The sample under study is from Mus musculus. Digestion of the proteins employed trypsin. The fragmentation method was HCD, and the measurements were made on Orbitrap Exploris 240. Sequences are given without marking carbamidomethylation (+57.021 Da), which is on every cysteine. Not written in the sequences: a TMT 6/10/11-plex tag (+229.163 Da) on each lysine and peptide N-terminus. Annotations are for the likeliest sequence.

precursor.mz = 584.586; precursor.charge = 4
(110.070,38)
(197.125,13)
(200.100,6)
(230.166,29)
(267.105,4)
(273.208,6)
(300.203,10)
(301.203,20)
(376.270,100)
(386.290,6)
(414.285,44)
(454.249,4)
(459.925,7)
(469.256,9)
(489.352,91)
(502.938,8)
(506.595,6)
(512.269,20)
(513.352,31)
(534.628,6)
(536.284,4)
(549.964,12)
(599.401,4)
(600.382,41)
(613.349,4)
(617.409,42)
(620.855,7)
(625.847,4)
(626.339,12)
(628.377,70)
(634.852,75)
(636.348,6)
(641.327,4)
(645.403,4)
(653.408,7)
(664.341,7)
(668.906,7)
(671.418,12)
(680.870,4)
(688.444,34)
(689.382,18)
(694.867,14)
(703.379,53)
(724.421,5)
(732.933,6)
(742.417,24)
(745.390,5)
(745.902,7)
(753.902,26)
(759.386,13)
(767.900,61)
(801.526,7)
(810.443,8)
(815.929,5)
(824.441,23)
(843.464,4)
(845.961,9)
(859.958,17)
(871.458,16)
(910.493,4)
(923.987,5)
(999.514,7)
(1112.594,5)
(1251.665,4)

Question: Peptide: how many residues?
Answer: 16 residues.

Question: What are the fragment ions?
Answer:
immonium H: 110.070
internal AQ: 200.100
intact tag: 230.166
internal HE: 267.105
a1: 273.208
b1: 301.203
y1: 376.270
a2: 386.290
b2: 414.285
b10+++: 469.256
y2: 489.352
b11+++: 512.269
b3: 513.352
internal LRHE: 536.284
b12+++: 549.964
y3-H2O: 599.401
y3-NH3: 600.382
y3: 617.409
b9-H2O++: 625.847
b9-NH3++: 626.339
b4: 628.377
b9++: 634.852
y9++: 668.906
y4-NH3: 671.418
y4: 688.444
b10-NH3++: 694.867
b10++: 703.379
y10++: 732.933
b5: 742.417
b11-NH3++: 759.386
b11++: 767.900
y5: 801.526
b12-NH3++: 815.929
b12++: 824.441
a6: 843.464
y12-NH3++: 845.961
b13++: 859.958
b6: 871.458
b14++: 923.987
b7: 999.514
b8: 1112.594
b9-NH3: 1251.665

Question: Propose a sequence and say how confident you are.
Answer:
- ALVDNEQLRHELAQLK, almost certain, 99%

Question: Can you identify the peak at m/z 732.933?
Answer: At m/z 732.933: y10++, corresponding to the last 10 residues (QLRHELAQLK), charge 2+.

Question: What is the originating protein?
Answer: Huntingtin-interacting protein 1-related protein (Hip1r, Q9JKY5), residues 405 to 420.

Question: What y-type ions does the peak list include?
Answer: y1, y2, y3, y4, y5, y9 and y10.